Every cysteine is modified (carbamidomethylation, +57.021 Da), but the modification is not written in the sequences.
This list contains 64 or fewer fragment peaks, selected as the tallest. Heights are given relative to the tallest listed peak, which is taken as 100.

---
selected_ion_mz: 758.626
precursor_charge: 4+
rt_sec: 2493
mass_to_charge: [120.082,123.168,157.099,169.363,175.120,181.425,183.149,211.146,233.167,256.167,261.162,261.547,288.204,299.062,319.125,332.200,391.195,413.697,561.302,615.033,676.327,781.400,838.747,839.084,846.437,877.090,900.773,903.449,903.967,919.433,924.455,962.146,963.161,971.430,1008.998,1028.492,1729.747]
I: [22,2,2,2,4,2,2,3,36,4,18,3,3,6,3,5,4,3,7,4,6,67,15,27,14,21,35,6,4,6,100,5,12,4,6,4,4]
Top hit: FLAADGDPARPDGSWTFAQRPTEQELR, 90%
PTMs: none | Formula: C133H199N39O43 | Theoretical neutral mass: 3030.4584 Da | Explained intensity: 78% | Species: Homo sapiens
Marked peaks: 175.12: y1 +R; 288.20: y2 +L; 903.45: y15 2+; 781.40: y20 3+; 838.75: y22 3+ +GD; 877.09: y23 3+ +D; 900.77: y24 3+ +A; 924.46: y25 3+ +A; 962.15: y26 3+ +L; 261.16: b2 +FL; 332.20: b3 +A; 233.17: a2; 256.17: LAA internal; 120.08: immonium F; 839.08: y22 3+ isotope

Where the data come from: The sample was prepared from Homo sapiens. Peptides were produced with trypsin as the protease. Frag. method: HCD.